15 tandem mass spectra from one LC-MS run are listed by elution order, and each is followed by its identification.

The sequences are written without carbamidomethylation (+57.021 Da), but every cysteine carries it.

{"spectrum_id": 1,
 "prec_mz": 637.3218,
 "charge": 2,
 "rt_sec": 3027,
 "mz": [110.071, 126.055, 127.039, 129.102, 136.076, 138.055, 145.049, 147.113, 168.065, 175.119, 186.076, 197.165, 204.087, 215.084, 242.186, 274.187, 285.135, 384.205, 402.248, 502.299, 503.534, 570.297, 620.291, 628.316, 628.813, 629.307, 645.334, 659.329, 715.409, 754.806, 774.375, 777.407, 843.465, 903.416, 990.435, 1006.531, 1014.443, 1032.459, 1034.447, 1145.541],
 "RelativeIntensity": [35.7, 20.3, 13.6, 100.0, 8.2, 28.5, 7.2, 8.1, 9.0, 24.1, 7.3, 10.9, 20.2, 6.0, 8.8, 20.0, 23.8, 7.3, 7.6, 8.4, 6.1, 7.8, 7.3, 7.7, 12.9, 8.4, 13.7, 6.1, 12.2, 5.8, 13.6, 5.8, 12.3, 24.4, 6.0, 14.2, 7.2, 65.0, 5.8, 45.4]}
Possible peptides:
1) KLEEENENLR (confident)
Formula: C52H88N16O21
Fragment ions:
y1	175.119
b2	242.186
y3	402.248
precursor-H2O++	628.316
precursor-NH3++	628.813
b5	629.307
y5	645.334
y6	774.375
y7	903.416
y8-H2O	1014.443
y8	1032.459
y9	1145.541
Probably co-isolated: NSHQNKGHYQNVVEVR (3+), giving y2 274.187, y4 502.299, y6 715.409, y7 843.465, y8 1006.531

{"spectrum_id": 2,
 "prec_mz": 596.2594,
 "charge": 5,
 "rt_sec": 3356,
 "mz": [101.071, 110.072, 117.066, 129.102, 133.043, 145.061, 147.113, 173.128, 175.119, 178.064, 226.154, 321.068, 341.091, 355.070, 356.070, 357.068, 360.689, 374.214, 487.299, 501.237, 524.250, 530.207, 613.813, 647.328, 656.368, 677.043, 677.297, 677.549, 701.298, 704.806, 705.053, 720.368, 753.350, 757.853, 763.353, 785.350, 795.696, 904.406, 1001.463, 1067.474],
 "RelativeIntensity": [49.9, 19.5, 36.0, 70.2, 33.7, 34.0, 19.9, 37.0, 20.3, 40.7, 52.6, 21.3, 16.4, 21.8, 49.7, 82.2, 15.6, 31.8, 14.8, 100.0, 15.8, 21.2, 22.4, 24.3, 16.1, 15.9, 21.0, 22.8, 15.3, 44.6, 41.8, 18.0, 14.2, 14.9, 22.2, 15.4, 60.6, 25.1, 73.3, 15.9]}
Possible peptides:
1) GSQCCPPKHNHCCQPKPPCCIQAR (probable)
Formula: C118H189N43O36S6
Fragment ions:
Q immonium	101.071
H immonium	110.072
a2	117.066
C(cam) immonium	133.043
b2	145.061
y1	175.119
y3	374.214
y4	487.299
y8++	501.237
y10++	613.813
y5	647.328
y12++	757.853
y18+++	763.353
y19+++	795.696
y7	904.406
y8	1001.463

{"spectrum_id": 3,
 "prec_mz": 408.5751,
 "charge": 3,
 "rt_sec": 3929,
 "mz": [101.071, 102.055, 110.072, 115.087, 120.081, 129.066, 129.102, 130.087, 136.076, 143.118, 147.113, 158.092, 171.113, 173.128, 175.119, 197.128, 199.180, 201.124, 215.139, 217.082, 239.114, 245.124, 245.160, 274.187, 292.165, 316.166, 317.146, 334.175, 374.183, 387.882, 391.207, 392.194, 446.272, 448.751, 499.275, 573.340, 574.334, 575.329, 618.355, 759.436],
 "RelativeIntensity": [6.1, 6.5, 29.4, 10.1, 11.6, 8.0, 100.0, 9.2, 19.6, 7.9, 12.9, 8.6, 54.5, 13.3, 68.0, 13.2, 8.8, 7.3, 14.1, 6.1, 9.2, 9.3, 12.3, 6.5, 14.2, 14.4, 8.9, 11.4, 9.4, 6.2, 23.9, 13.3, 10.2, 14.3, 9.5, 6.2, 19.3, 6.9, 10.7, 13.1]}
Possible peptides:
1) LLTHEDKIVR (confident)
Formula: C54H94N16O16
Fragment ions:
E immonium	102.055
H immonium	110.072
y1-NH3	158.092
y1	175.119
a2	199.180
y2	274.187
y7++	448.751
y8++	499.275
y6	759.436

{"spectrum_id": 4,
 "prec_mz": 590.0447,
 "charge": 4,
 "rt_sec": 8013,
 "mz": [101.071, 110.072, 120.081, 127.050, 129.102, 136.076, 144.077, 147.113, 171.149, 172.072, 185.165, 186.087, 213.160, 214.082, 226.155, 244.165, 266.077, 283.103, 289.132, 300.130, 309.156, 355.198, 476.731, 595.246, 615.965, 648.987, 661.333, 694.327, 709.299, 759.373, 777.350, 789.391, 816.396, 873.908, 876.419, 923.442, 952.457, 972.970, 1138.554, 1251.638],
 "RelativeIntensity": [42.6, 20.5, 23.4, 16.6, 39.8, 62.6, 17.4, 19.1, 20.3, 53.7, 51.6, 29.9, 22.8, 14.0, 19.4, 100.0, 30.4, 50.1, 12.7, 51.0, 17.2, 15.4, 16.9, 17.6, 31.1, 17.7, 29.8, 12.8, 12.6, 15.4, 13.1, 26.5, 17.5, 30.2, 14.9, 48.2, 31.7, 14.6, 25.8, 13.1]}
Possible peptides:
1) NGQLVVDNHEISVYQCKEPK (confident)
Formula: C101H161N29O34S
Fragment ions:
Q immonium	101.071
H immonium	110.072
y1-H2O	129.102
Y immonium	136.076
a2	144.077
y1	147.113
b2	172.072
internal-LV-CO	185.165
internal-GQ	186.087
internal-LV	213.160
y2-H2O	226.155
y2	244.165
b3-NH3	283.103
internal-CK	289.132
b3	300.130
y3-H2O	355.198
y7++	476.731
y15+++	615.965
y16+++	648.987
y5	661.333
y12++	759.373
y6	789.391
y13++	816.396
y14++	873.908
y15++	923.442
y7	952.457
y16++	972.970
y9	1138.554
y10	1251.638

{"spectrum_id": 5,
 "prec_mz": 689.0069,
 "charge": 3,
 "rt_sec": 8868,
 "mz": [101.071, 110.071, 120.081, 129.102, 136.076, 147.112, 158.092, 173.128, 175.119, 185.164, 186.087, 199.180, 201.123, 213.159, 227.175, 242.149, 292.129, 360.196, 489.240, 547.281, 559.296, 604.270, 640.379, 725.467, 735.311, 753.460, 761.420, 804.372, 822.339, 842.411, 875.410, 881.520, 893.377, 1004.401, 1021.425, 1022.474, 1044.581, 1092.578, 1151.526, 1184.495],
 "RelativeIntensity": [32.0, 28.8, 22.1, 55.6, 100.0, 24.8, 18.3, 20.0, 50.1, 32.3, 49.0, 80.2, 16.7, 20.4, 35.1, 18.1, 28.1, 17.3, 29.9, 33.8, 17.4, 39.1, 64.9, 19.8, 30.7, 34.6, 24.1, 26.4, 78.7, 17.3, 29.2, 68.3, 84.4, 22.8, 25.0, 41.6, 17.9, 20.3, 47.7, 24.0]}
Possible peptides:
1) LRELQLQYQASMDEQGR (confident)
Formula: C86H141N27O30S
Fragment ions:
Q immonium	101.071
Y immonium	136.076
y1-NH3	158.092
y1	175.119
internal-QG	186.087
internal-LQ	242.149
internal-QY	292.129
y3	360.196
y4	489.240
y5	604.270
b5	640.379
a6	725.467
y6	735.311
b6	753.460
y7	822.339
b7	881.520
y8	893.377
y9-NH3	1004.401
y9	1021.425
b8	1044.581
y10	1184.495
Probably co-isolated: IIEFANMQQQR (2+), giving b2 227.175, y4 559.296, y6 804.372, y7 875.410, y8 1022.474, y9 1151.526

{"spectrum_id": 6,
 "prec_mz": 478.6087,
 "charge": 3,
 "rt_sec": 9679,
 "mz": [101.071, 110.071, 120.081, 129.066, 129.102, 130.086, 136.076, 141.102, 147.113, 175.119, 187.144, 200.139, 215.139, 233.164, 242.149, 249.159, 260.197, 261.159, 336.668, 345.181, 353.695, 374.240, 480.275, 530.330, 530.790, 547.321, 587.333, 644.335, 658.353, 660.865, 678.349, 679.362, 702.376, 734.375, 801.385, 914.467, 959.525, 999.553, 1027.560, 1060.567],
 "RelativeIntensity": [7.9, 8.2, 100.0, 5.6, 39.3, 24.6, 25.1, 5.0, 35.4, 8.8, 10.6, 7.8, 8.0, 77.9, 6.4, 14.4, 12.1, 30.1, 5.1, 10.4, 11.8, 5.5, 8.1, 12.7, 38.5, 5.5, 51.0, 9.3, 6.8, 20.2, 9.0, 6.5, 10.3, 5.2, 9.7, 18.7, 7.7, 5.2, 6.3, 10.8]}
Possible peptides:
1) LFITTGRN(+0.98)GVNLK (confident)
Formula: C64H108N18O19
Fragment ions:
F immonium	120.081
y1-H2O	129.102
y1-NH3	130.086
y1	147.113
internal-IT-CO	187.144
internal-IT	215.139
a2	233.164
y2	260.197
b2	261.159
b3	374.240
y5	530.330
b10++	530.790
y11++	587.333
y12++	660.865
y9	959.525
b10	1060.567

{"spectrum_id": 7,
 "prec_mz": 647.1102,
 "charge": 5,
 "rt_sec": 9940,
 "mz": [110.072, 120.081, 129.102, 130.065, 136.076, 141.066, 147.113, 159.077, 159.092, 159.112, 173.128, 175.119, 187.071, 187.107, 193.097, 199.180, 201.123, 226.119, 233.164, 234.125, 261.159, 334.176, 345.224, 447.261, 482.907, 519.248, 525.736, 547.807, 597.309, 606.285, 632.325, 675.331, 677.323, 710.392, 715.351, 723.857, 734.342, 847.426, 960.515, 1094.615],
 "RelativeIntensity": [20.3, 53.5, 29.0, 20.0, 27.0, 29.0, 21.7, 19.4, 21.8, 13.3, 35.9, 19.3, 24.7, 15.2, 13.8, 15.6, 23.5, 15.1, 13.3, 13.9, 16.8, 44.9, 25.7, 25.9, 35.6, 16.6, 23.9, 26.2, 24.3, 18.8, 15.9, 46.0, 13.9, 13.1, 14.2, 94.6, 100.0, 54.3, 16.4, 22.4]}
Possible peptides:
1) ADNFVSTHLDKQEWNPPANDNQLHDGLR (probable)
Formula: C139H207N43O47
Fragment ions:
H immonium	110.072
F immonium	120.081
a2	159.077
W immonium	159.092
internal-VS-CO	159.112
y1	175.119
b2	187.071
internal-VS	187.107
internal-FVS	334.176
y3	345.224
y13+++	482.907
y5	597.309
b11-NH3++	606.285
y12++	675.331
y6	710.392
y13++	723.857
b13-H2O++	734.342

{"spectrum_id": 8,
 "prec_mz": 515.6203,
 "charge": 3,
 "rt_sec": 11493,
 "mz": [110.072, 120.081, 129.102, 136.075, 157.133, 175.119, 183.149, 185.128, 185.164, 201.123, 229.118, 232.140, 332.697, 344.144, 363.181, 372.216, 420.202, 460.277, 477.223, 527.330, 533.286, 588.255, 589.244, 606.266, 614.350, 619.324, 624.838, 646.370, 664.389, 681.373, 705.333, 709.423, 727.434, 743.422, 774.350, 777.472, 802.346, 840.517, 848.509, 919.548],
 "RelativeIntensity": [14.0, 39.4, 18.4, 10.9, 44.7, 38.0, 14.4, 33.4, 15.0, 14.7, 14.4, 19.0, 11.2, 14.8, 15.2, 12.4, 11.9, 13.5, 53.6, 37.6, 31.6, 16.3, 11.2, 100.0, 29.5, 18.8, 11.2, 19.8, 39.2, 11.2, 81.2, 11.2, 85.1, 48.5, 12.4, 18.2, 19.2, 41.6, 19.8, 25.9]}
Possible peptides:
1) LGSKLDILVENMGR (confident)
Formula: C66H117N19O21S
Fragment ions:
y1	175.119
internal-LD-CO	201.123
internal-LD	229.118
y2	232.140
y3	363.181
y4	477.223
y5-H2O	588.255
y5-NH3	589.244
y5	606.266
b6	614.350
y6	705.333
b7-H2O	709.423
b7	727.434
b8	840.517
Probably co-isolated: LALDDVAALHGPVVR (3+), giving b2 185.128, y5 527.330, y6 664.389, y7 777.472, y8 848.509, y9 919.548

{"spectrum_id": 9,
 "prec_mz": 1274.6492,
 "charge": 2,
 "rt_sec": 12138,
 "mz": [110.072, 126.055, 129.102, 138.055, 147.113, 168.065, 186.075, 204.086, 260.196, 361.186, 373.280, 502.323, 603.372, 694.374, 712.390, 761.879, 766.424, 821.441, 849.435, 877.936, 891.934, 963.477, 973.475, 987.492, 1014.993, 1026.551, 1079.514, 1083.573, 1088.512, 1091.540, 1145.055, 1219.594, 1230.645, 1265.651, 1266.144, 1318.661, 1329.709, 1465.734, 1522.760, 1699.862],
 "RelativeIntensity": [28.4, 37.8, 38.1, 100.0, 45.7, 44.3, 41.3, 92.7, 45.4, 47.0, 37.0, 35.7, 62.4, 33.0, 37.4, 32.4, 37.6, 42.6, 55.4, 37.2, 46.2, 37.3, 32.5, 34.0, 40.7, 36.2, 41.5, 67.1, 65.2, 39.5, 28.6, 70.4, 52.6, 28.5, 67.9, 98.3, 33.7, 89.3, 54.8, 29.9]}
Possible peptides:
1) FVNLTHHNQQVFGPYYTEILK (confident)
Formula: C120H174N30O32
Fragment ions:
H immonium	110.072
y1-H2O	129.102
y1	147.113
y2	260.196
b3	361.186
y3	373.280
y4	502.323
y5	603.372
b6-H2O	694.374
b13++	761.879
y6	766.424
a7	821.441
b7	849.435
b15++	891.934
b8	963.477
b16++	973.475
y16++	987.492
b17-H2O++	1014.993
y8	1026.551
b18-H2O++	1079.514
y9	1083.573
b18++	1088.512
b9	1091.540
b19++	1145.055
b10	1219.594
y10	1230.645
precursor-H2O++	1265.651
precursor-NH3++	1266.144
b11	1318.661
y11	1329.709
b12	1465.734
b13	1522.760
y14	1699.862

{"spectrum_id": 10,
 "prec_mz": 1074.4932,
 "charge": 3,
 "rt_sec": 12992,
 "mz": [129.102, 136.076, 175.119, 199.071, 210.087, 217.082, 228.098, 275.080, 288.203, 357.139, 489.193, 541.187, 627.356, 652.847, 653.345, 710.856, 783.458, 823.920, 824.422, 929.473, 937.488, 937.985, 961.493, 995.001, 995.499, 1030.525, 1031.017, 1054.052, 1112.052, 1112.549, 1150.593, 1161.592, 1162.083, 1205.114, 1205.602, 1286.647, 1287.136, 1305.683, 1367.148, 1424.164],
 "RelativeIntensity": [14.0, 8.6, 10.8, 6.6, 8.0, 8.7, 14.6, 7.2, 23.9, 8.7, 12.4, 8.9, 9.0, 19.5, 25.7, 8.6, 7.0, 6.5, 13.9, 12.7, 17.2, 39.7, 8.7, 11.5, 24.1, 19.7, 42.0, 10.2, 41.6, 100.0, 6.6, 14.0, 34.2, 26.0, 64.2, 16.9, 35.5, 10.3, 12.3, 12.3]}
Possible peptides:
1) ASSENCYSVYADQVNIDYLMN(+0.98)RPQNLR (probable)
Formula: C136H209N39O48S2
Fragment ions:
Y immonium	136.076
y1	175.119
internal-SE-H2O	199.071
internal-SE	217.082
b3-H2O	228.098
internal-NC	275.080
y2	288.203
b4-H2O	357.139
b5	489.193
y5	627.356
y10++	653.345
y11++	710.856
y6	783.458
y13++	824.422
y15-NH3++	929.473
y15++	937.985
y16++	995.499
y17++	1031.017
y18++	1112.549
y19++	1162.083
y20++	1205.602
y21++	1287.136
y10	1305.683
y22++	1367.148
y23++	1424.164

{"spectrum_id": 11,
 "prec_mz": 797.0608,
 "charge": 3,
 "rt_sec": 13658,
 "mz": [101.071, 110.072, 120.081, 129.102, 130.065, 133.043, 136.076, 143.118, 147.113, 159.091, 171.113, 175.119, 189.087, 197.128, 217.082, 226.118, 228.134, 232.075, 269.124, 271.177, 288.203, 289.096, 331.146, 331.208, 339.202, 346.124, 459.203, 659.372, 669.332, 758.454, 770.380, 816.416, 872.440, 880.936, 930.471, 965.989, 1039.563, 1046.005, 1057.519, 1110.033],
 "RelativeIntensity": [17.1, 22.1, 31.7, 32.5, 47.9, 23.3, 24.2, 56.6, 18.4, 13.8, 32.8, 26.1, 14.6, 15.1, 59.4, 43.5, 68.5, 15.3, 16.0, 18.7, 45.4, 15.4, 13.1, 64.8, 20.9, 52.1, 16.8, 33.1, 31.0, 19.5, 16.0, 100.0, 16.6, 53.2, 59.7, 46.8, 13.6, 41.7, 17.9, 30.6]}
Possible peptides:
1) AVGACAVEPESMMIIDRLDGVR (probable)
Formula: C99H169N29O33S3
Fragment ions:
C(cam) immonium	133.043
a2	143.118
b2	171.113
y1	175.119
internal-ES-CO	189.087
internal-ES	217.082
b3	228.134
internal-AC	232.075
internal-GAC	289.096
internal-CAV	331.146
y3	331.208
b5	459.203
y14++	816.416
y15++	880.936
y16++	930.471
y17++	965.989
y18++	1046.005
y20++	1110.033

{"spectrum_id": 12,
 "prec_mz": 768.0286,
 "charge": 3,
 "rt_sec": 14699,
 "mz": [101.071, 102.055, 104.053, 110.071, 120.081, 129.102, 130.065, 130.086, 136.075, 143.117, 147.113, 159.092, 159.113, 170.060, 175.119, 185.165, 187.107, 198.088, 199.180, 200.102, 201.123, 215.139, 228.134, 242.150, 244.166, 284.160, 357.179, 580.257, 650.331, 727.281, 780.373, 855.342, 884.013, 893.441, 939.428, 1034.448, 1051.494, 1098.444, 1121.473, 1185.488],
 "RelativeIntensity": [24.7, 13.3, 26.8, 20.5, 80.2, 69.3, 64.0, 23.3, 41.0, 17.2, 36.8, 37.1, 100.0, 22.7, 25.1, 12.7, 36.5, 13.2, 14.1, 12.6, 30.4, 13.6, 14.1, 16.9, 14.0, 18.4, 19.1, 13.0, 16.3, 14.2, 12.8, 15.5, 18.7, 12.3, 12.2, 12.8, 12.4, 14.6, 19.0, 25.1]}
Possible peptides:
1) SVSTLMVSALQSGWQM(+15.99)CSWK (probable)
Formula: C99H156N26O31S3
Fragment ions:
Q immonium	101.071
M immonium	104.053
y1-H2O	129.102
y1-NH3	130.086
y1	147.113
W immonium	159.092
a2	159.113
b2	187.107
b4-H2O	357.179
y4	580.257
y5	727.281
y6	855.342
y8-CH4SO	1034.448
y8	1098.444
y9	1185.488

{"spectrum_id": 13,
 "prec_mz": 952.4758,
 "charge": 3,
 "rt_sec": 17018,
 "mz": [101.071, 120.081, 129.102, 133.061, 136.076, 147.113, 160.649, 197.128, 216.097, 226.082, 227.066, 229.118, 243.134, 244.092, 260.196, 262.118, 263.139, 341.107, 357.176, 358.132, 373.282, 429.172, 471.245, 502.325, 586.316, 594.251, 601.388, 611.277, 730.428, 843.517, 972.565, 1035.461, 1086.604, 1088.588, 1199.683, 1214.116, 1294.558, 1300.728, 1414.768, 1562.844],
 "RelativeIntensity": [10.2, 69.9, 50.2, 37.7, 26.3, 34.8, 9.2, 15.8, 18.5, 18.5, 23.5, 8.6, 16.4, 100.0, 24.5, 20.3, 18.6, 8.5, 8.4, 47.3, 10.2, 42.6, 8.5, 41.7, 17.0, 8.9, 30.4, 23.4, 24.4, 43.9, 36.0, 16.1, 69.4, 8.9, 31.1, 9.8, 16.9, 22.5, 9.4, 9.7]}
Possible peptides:
1) N(+0.98)QNASLYKDCVFNTLNELEVELLK (probable)
2) NQ(+0.98)NASLYKDCVFNTLNELEVELLK (unlikely)
The fragments leave the site open.
Formula: C125H199N31O43S
Fragment ions, assuming the first:
Q immonium	101.071
F immonium	120.081
y1-H2O	129.102
Y immonium	136.076
y1	147.113
a2	216.097
b2-H2O	226.082
b2-NH3	227.066
internal-EV	229.118
internal-EL	243.134
b2	244.092
y2	260.196
internal-FN	262.118
b3-NH3	341.107
internal-LNE	357.176
b3	358.132
y3	373.282
b4	429.172
internal-ELEV	471.245
y4	502.325
y5	601.388
b6-H2O	611.277
y6	730.428
y7	843.517
y8	972.565
b9	1035.461
y9	1086.604
y10	1199.683
y20++	1214.116
b11	1294.558
y11	1300.728
y12	1414.768

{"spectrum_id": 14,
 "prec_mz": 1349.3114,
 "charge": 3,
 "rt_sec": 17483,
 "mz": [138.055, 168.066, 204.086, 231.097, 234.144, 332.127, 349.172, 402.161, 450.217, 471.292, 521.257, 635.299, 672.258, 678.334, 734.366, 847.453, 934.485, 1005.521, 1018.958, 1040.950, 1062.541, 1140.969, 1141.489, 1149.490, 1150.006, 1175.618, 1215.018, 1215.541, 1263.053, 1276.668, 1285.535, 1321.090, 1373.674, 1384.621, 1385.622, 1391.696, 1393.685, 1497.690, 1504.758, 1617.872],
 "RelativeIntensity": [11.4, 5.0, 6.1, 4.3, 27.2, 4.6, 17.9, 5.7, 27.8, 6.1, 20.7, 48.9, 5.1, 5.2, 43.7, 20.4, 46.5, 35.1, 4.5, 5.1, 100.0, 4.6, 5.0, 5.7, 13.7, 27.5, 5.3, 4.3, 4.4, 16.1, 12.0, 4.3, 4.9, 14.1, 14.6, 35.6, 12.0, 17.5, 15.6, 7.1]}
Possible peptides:
1) TEGNAFSPLHCAVINDNEGAAEMLIDTLGASIVNATDSK (confident)
Formula: C170H273N47O63S2
Fragment ions:
b2	231.097
y2	234.144
internal-AEM	332.127
y3	349.172
b4	402.161
y4	450.217
y5	521.257
y6	635.299
internal-PLHCAV	678.334
y7	734.366
y8	847.453
y9	934.485
y10	1005.521
b20-NH3++	1040.950
y11	1062.541
b22++	1149.490
y12	1175.618
b23++	1215.018
b24-NH3++	1263.053
y13	1276.668
y14-H2O	1373.674
b13	1384.621
b26++	1385.622
y14	1391.696
b14	1497.690
y15	1504.758
y16	1617.872

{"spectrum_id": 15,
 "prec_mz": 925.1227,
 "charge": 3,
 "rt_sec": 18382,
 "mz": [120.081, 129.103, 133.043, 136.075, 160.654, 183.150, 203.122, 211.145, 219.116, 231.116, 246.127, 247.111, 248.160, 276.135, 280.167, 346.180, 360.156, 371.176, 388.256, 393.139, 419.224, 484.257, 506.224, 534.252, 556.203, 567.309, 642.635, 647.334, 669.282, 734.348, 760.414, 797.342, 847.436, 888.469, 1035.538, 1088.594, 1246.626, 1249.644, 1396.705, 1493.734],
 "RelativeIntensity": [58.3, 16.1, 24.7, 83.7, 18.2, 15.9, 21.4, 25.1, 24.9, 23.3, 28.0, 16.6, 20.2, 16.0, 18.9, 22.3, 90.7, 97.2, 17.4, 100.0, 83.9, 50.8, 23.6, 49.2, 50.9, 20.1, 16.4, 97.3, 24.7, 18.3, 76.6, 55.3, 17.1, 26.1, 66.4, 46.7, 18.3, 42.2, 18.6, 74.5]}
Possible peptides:
1) YNDYIQPICLPFDVFQILDGNTK (confident)
Formula: C128H189N29O38S
Fragment ions:
F immonium	120.081
y1-H2O	129.103
C(cam) immonium	133.043
Y immonium	136.075
internal-PI-CO	183.150
internal-PI	211.145
y2	248.160
internal-FQ	276.135
internal-PFD	360.156
internal-PIC	371.176
b3	393.139
y4	419.224
internal-PICL	484.257
internal-NDYI	506.224
y5	534.252
b4	556.203
y6	647.334
b5	669.282
internal-PFDVFQ	734.348
y7	760.414
b6	797.342
y8	888.469
y9	1035.538
y11	1249.644
y12	1396.705
y13	1493.734

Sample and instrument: The sample under study is from Homo sapiens. Sample details: material: ejaculated spermatozoa. Digestion of the proteins employed trypsin. How were the ions fragmented? By HCD.